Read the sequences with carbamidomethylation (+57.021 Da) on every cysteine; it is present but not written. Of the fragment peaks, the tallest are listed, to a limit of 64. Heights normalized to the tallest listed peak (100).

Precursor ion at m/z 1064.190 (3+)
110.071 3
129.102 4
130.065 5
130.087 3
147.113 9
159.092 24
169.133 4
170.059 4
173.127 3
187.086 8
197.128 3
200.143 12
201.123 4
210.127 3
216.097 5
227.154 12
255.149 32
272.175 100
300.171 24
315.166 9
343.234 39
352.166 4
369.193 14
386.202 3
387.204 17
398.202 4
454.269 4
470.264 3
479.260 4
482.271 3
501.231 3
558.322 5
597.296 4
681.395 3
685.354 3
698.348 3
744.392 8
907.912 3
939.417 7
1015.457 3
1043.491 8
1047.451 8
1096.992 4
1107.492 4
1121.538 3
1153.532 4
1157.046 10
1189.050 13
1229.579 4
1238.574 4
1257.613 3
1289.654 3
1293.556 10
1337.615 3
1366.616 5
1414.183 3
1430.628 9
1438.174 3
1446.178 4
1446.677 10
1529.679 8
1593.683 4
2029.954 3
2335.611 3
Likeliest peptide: WISLNTVALVTDNAVYHWSM[Oxidation]EGESQPVK
Match confidence: 0.99
Modifications: oxidation on M20
Calculated mass: 3189.5441 Da
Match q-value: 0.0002
Protein match: Clathrin heavy chain 1 (CLTC, Q00610)
Residues: 113-140
Neutral mass: 3189.548 Da
Peak annotations: 110.071 [immonium H] | 129.102 [y1-H2O] | 130.087 [y1-NH3] | 147.113 [y1] | 159.092 [immonium W] | 169.133 [internal PV-CO] | 173.127 [internal IS-CO] | 197.128 [internal PV] | 201.123 [internal IS] | 216.097 [internal NT] | 272.175 [a2] | 300.171 [b2] | 315.166 [internal SLN] | 343.234 [y3] | 369.193 [b3-H2O] | 386.202 [internal NTVA] | 387.204 [b3] | 454.269 [y4-NH3] | 482.271 [b4-H2O] | 558.322 [y5] | 597.296 [b5-NH3] | 698.348 [b6-NH3] | 744.392 [y7] | 939.417 [y16++] | 1015.457 [y18-CH4SO++] | 1043.491 [y10-CH4SO] | 1047.451 [y18++] | 1096.992 [y19++] | 1107.492 [y10] | 1121.538 [y20-CH4SO++] | 1153.532 [y20++] | 1157.046 [y21-CH4SO++] | 1189.050 [y21++] | 1229.579 [y22-H2O++] | 1238.574 [y22++] | 1293.556 [y11] | 1337.615 [y24-NH3++] | 1414.183 [y26-CH4SO++] | 1430.628 [y12] | 1446.178 [y26++] | 1446.677 [y26++ M+1] | 1593.683 [y13]

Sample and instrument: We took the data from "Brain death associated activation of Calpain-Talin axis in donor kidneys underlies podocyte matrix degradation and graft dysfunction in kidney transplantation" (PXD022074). Taxon: Homo sapiens. Experimental condition: run type: fraction series; material: kidney cortex biopsy, pooled; fraction: gel slice 05. Protease: trypsin. Spectrometer: Q Exactive HF.